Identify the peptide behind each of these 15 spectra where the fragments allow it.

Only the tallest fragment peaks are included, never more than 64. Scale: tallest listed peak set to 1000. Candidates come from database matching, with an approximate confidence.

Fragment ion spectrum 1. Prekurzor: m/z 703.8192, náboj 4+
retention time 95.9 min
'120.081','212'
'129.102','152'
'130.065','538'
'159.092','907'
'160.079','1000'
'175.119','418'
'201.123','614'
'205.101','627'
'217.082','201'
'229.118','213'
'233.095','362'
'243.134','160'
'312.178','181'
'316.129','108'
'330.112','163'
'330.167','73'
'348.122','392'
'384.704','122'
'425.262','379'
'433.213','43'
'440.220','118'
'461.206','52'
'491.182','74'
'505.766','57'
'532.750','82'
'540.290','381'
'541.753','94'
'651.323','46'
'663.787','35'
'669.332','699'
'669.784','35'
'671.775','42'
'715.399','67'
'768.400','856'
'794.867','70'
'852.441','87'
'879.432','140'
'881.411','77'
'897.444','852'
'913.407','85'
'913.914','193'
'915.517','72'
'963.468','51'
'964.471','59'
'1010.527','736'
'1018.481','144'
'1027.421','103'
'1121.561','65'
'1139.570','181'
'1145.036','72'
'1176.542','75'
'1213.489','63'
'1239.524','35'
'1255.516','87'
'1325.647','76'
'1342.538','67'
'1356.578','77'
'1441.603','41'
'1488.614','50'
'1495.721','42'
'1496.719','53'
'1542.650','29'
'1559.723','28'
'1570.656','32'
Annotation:
175.12 → y(1) +R
312.18 → y(2) +H
425.26 → y(3) +L
540.29 → y(4) +D
669.33 → y(5) +E
768.40 → y(6) +V
384.70 → y(6)++
897.44 → y(7) +E
1010.53 → y(8) +L
505.77 → y(8)++
1139.57 → y(9) +E
1325.65 → y(10) +W
1559.72 → y(12) +SM[+15.9949]
913.41 → y(14)++ +HE
1018.48 → y(16)++ +PI
1176.54 → y(19)++ +SDN
233.10 → b(2) +MT
348.12 → b(3) +D
461.21 → b(4) +L
651.32 → y(5)-H2O
879.43 → y(7)-H2O
440.22 → y(7)-H2O++
1121.56 → y(9)-H2O
1495.72 → y(12)-CH4SO
881.41 → y(14)-CH4SO++
330.11 → b(3)-H2O
205.10 → a(2)
433.21 → a(4)
201.12 → internal LS
217.08 → internal TD
229.12 → internal DL
243.13 → internal EL
316.13 → internal WE
330.17 → internal TDL
159.09 → imm(W)
1496.72 → y(12)-CH4SO iso1
Putative peptide: MTDLSDNPIHESM[+15.9949]WELEVEDLHR
Estimated confidence: very strong

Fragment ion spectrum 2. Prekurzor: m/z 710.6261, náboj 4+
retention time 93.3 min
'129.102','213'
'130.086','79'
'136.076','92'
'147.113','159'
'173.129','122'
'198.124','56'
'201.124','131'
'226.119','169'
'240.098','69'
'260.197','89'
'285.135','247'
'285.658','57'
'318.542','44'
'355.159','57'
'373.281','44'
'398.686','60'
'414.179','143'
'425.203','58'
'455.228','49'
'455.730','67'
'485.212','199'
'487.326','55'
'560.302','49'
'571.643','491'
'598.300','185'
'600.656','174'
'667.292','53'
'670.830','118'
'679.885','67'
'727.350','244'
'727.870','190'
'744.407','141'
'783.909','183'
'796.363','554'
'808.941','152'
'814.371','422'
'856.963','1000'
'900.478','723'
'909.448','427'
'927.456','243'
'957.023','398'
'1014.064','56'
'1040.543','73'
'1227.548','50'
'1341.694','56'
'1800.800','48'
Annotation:
147.11 → y(1) +K
260.20 → y(2) +L
373.28 → y(3) +L
487.33 → y(4) +N
679.89 → y(11)++
744.41 → y(12)++ +E
856.96 → y(14)++ +PQ
571.64 → y(14)+++
900.48 → y(15)++ +S
600.66 → y(15)+++
957.02 → y(16)++ +L
285.14 → b(2) +FH
414.18 → b(3) +E
485.21 → b(4) +A
598.30 → b(5) +L
814.37 → b(7) +ES
927.46 → b(8) +I
1040.54 → b(9) +L
129.10 → y(1)-H2O
130.09 → y(1)-NH3
796.36 → b(7)-H2O
398.69 → b(7)-H2O++
909.45 → b(8)-H2O
455.23 → b(8)-H2O++
173.13 → internal SI-CO
198.12 → internal PQ-CO
201.12 → internal SI
226.12 → internal PQ
355.16 → internal PQE
Putative peptide: FHEALESILSPQETLKERDENLLK
Estimated confidence: very strong

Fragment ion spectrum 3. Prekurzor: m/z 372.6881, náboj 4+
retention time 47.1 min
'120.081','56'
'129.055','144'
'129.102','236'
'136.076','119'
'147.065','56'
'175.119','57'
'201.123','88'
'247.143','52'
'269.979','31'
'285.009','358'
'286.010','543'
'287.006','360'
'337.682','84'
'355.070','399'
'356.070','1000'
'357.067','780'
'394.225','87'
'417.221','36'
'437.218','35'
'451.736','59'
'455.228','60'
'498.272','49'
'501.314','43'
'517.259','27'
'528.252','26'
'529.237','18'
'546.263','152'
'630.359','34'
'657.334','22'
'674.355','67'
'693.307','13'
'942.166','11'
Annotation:
175.12 → y(1) +R
417.22 → y(3) +NQ
546.26 → y(4) +E
674.36 → y(5) +K
337.68 → y(5)++
394.23 → y(6)++ +L
451.74 → y(7)++ +D
517.26 → y(8)++ +M
455.23 → b(3) +KYY
528.25 → y(4)-H2O
529.24 → y(4)-NH3
657.33 → y(5)-NH3
437.22 → b(3)-H2O
136.08 → imm(Y)
Putative peptide: KYYMDLKENQR
Estimated confidence: very strong

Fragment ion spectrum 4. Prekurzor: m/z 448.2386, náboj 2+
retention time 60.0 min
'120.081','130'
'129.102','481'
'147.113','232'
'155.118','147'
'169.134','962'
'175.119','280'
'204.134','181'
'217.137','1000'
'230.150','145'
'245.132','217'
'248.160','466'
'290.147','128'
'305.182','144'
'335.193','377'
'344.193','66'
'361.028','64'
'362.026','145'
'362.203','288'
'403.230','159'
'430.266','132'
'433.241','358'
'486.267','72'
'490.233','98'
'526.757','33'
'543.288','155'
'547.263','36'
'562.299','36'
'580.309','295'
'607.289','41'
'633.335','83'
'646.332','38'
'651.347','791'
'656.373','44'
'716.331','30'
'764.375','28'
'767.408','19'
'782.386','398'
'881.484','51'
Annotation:
147.11 → y(1) +K
204.13 → y(2) +G
305.18 → y(3) +T
362.20 → y(4) +G
433.24 → y(5) +A
580.31 → y(6) +F
651.35 → y(7) +A
782.39 → y(8) +M
245.13 → b(2) +IM
129.10 → y(1)-H2O
344.19 → y(4)-H2O
562.30 → y(6)-H2O
633.34 → y(7)-H2O
764.38 → y(8)-H2O
217.14 → a(2)
120.08 → imm(F)
Putative peptide: IMAFAGTGK
Estimated confidence: very strong

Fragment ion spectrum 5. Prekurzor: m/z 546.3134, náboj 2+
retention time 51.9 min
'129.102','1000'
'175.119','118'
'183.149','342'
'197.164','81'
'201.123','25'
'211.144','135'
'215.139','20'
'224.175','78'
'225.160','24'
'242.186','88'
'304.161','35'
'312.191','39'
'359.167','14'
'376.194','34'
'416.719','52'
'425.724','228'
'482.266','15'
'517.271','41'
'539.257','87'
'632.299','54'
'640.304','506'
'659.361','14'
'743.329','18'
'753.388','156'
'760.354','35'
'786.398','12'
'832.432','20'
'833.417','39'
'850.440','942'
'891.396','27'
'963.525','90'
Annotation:
175.12 → y(1) +R
376.19 → y(3) +SN
539.26 → y(4) +Y
640.30 → y(5) +T
753.39 → y(6) +I
850.44 → y(7) +P
425.72 → y(7)++
963.53 → y(8) +L
482.27 → y(8)++
242.19 → b(2) +KL
359.17 → y(3)-NH3
832.43 → y(7)-H2O
833.42 → y(7)-NH3
416.72 → y(7)-H2O++
224.18 → b(2)-H2O
225.16 → b(2)-NH3
183.15 → internal LP-CO
211.14 → internal LP
215.14 → internal IT
312.19 → internal PIT
Putative peptide: KLPITYSNR
Estimated confidence: very strong

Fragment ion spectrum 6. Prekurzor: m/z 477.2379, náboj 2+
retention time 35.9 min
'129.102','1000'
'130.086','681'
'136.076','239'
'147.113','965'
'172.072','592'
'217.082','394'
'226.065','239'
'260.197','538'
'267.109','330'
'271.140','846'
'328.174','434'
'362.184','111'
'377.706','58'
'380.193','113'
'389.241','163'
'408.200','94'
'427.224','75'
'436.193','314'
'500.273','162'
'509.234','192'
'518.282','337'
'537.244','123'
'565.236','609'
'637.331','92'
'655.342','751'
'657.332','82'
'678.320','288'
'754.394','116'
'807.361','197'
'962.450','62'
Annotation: -
Putative peptide: no confident match

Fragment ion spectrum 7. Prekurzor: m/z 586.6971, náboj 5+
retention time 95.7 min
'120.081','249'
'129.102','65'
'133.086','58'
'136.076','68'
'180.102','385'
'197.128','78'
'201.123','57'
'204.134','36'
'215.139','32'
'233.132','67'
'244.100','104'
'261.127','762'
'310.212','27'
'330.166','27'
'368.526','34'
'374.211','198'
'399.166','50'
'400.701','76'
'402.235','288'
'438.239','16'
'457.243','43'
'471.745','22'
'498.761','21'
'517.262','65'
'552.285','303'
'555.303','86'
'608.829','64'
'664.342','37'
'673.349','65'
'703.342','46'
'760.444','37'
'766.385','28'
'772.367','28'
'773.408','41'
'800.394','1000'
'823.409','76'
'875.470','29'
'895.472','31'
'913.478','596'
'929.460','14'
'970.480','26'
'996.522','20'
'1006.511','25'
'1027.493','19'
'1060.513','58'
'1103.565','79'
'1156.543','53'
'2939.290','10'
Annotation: -
Putative peptide: none found

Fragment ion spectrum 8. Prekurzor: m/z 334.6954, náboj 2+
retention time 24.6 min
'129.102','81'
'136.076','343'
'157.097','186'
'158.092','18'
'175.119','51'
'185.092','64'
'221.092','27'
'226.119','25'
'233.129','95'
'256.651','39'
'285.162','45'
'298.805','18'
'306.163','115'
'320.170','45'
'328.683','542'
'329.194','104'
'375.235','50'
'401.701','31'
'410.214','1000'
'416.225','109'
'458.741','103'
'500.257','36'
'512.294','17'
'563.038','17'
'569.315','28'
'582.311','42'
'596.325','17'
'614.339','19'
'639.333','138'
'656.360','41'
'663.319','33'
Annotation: -
Putative peptide: no confident match

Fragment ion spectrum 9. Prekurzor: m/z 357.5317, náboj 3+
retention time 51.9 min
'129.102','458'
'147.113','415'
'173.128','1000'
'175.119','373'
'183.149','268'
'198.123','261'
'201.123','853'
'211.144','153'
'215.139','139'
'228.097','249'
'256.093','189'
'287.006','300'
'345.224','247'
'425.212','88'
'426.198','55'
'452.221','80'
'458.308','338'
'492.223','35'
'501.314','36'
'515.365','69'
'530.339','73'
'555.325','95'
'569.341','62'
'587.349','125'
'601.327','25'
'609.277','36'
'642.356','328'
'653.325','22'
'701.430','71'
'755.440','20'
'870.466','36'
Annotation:
147.11 → y(1) +K
555.33 → y(5)
642.36 → y(6) +S
755.44 → y(7) +L
870.47 → y(8) +D
201.12 → b(2) +TV
129.10 → y(1)-H2O
173.13 → a(2)
425.21 → internal LSSH
Putative peptide: TVDLSSHLAK
Estimated confidence: strong

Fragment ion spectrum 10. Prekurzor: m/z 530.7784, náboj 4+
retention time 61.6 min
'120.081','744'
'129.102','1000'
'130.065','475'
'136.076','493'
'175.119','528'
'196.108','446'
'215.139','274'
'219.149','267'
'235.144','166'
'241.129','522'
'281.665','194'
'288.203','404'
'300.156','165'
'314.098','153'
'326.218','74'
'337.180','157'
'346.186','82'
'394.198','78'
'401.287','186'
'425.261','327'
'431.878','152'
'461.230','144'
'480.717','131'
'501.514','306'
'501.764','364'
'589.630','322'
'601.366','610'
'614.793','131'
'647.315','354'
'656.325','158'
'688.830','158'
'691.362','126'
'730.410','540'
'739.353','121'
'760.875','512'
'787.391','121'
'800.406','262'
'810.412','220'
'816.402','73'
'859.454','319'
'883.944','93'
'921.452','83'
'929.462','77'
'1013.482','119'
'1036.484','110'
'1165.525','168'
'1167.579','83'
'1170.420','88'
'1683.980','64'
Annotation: -
Putative peptide: unknown

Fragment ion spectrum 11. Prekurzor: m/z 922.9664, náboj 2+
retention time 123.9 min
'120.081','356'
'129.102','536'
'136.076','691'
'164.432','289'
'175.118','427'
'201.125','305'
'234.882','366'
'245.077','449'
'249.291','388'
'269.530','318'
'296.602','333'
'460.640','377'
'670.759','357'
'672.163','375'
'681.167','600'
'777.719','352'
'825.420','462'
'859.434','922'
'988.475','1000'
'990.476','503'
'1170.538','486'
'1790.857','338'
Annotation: -
Putative peptide: not identified

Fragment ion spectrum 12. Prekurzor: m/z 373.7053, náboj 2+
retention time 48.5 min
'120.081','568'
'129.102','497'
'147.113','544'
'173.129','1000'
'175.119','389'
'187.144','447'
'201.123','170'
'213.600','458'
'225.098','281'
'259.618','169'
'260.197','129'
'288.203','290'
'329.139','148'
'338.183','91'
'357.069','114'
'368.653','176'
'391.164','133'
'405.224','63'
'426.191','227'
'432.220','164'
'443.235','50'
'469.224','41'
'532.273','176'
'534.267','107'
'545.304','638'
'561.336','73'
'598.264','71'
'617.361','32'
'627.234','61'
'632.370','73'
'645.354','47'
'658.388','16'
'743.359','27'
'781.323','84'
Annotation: -
Putative peptide: unidentified

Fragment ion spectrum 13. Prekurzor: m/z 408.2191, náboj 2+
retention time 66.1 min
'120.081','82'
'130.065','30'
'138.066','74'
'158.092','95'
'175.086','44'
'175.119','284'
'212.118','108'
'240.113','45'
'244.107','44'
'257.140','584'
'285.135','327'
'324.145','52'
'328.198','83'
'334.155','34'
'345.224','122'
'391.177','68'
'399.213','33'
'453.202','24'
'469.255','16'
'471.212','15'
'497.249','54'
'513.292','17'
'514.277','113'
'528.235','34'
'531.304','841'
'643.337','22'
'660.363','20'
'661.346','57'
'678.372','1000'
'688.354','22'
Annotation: -
Putative peptide: no confident match

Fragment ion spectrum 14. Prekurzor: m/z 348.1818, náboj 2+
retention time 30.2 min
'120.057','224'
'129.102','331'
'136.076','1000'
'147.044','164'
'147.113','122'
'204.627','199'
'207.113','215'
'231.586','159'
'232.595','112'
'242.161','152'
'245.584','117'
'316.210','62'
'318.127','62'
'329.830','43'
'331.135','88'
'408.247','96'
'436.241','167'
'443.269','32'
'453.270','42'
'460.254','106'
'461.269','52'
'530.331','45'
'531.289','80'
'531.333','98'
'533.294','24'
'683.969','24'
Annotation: -
Putative peptide: no reliable match

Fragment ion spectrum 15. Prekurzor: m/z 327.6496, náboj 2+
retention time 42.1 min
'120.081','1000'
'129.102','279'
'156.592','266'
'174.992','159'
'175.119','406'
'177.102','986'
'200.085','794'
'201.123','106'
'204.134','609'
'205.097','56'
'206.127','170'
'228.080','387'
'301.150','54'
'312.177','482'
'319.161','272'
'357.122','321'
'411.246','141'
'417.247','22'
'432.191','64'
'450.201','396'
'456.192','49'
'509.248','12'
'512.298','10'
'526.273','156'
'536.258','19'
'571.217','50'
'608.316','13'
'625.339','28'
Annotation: -
Putative peptide: unknown

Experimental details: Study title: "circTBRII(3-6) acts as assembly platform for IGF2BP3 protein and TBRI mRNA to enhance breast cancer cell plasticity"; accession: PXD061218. Sample organism: Homo sapiens. Conditions of this sample: strain: MDA-MB-231; material: cell lysate; extract: RNA pull-down with biotinylated antisense probe, on-bead tryptic digest. Protein cleavage by trypsin. Acquired on Orbitrap Exploris 480 with HCD.